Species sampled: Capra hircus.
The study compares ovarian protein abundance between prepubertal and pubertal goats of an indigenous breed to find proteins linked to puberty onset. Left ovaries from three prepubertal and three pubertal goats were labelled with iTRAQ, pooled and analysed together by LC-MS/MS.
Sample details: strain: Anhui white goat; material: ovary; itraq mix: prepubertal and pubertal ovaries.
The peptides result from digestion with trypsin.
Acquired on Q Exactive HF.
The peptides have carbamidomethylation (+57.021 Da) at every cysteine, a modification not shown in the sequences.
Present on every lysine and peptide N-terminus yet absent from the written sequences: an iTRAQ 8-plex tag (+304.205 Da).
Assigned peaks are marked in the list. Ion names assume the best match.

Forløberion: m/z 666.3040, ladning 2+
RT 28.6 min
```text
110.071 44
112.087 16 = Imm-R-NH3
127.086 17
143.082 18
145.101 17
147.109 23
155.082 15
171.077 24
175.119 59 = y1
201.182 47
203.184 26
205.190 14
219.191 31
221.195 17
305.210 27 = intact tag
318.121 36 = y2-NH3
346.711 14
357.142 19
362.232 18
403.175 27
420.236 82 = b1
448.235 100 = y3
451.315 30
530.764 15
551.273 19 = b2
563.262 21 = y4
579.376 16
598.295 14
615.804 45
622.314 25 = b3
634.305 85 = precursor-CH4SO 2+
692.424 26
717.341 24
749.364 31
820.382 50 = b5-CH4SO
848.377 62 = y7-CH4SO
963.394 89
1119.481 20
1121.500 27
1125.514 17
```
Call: DMAM[+15.9949]DICR (confidence 98%)
Calculated mass: 1330.5986 Da
Error: -3.9 ppm
Share of listed intensity explained: 44%
Bonds covered: 6 of 7